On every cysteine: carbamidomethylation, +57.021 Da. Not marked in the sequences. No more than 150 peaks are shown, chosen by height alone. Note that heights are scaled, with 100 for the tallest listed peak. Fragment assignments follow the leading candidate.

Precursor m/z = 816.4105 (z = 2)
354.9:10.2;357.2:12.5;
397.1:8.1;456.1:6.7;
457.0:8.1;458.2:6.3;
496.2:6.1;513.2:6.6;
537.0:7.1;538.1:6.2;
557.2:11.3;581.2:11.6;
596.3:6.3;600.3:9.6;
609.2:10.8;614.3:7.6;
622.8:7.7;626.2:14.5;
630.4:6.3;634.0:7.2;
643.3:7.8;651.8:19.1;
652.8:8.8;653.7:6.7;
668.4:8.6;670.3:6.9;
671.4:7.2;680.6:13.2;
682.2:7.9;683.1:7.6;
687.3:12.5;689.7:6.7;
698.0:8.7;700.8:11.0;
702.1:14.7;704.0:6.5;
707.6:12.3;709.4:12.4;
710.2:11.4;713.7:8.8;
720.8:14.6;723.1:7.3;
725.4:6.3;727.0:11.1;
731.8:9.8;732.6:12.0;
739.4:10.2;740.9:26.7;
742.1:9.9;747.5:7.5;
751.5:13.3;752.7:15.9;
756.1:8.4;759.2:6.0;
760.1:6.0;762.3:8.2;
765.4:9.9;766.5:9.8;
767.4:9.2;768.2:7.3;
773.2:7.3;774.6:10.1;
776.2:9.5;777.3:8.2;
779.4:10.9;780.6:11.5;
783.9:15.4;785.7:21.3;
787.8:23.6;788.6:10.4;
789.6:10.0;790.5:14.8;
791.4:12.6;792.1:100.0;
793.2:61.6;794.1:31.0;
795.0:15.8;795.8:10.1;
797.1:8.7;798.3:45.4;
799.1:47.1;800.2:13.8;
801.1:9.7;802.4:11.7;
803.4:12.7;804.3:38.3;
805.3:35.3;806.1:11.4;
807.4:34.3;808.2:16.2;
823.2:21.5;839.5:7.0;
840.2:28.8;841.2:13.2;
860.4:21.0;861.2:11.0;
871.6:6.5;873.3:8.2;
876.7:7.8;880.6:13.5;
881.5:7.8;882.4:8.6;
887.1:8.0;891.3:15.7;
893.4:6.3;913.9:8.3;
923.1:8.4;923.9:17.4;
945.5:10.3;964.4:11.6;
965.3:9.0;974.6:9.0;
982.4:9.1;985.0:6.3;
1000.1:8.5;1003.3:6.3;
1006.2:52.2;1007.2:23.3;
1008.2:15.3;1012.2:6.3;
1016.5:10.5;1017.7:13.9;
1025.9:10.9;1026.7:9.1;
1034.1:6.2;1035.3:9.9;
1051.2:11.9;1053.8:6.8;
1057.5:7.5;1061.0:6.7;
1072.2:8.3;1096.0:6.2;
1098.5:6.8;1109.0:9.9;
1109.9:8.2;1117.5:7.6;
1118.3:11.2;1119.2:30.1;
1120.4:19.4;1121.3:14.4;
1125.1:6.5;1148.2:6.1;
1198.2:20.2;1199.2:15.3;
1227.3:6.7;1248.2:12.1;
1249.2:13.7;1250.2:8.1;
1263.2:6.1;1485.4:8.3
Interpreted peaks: 792.1 (y7), 793.2 (y7+i), 1006.2 (y9), 807.4 (precursor-H2O^2), 1119.2 (y10), 840.2 (b8), 1007.2 (y9+i), 823.2 (b8-NH3), 1120.4 (y10+i), 891.3 (y8), 626.2 (b6), 841.2 (b8+i), 1248.2 (y11), 609.2 (b6-NH3), 1485.4 (b14), 723.1 (b7-H2O), 513.2 (b5)
Possible identities:
1. VANVEIDVPAMM[+15.9949]AQK: 50%
2. VANVEIDVPAM[+15.9949]MAQK: 45%
Same sequence; the site is what is uncertain.

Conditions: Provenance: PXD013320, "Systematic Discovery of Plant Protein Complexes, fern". Sample species: Ceratopteris richardii. Recorded for this sample: run type: fraction series; material: frond extract; extract: native extract, size exclusion chromatography. Digested with trypsin. The mass spectrometer used for acquisition was Orbitrap Fusion. Low-resolution MS/MS; allow 0.5 m/z on fragment masses.